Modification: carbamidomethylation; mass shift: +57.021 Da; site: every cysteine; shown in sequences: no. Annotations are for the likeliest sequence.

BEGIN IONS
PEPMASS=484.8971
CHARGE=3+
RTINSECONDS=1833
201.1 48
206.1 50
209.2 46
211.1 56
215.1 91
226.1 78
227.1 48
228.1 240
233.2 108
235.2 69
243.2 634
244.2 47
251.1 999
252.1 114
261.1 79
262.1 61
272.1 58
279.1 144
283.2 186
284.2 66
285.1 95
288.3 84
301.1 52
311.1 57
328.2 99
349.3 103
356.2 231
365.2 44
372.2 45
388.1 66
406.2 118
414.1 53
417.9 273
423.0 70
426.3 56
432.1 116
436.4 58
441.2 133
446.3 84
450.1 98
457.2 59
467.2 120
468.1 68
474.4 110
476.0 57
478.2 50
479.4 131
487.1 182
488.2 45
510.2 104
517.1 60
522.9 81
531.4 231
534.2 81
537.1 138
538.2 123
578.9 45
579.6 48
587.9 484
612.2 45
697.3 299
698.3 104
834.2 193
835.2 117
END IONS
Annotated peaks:
| m/z | ion |
|---|---|
| 406.2 | y4 |
| 534.2 | y5 +Q |
| 697.3 | y6 +Y |
| 834.2 | y7 +H |
| 417.9 | y7^2 |
| 474.4 | y8^2 +I |
| 531.4 | y9^2 +N |
| 587.9 | y10^2 +L |
| 279.1 | b2 +DY |
| 388.1 | y4-H2O |
| 261.1 | b2-H2O |
| 251.1 | a2 |
| 349.3 | y6^2 or y3 |
| 698.3 | y6 13C |
| 835.2 | y7 13C |
Ranked matches:
1) DYLNIHYQGSDK, 0.99
Modifications: none
Mass error: +0.9 ppm
Intensity explained: 42%
Bonds covered: 7 of 11
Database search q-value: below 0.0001
Protein's organism: Bacillus subtilis
Precursor neutral mass: 1451.669 Da

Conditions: Sample from Bacillus subtilis subsp. subtilis NCIB 3610 = ATCC 6051 = DSM 10. The sample: strain: NCIB 3610; material: pellicle biofilm cells; time: 28 h. Protease used: trypsin. Fragmented by HCD. Low-resolution MS/MS; allow 0.5 m/z on fragment masses.